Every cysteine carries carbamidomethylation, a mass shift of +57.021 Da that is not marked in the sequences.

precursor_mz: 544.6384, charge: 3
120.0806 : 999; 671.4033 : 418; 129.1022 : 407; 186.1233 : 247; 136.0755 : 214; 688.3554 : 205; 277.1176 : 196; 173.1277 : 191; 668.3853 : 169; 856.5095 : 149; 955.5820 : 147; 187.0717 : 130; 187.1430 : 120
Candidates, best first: {"EGFELTVGKPQVVTK": "90%"}
Elemental formula: C74H122N18O23
Calculated monoisotopic mass: 1630.8930 Da
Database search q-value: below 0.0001
Neutral mass: 1630.893 Da
Residues the ladder does not order: E1-G2, F3-T6, G8-K9, P10-K15
Fragment annotation: 671.4033: y6, 856.5095: y8, 955.5820: y9, 187.0717: b2, 129.1022: y1-H2O, 186.1233: int GK, 277.1176: int FE, 120.0806: F immonium

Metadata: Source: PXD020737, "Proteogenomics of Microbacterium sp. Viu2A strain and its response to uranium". Organism(s): Microbacterium sp. Sample details: strain: Viu2A. Digest: trypsin. Mass spectrometer: Q Exactive HF.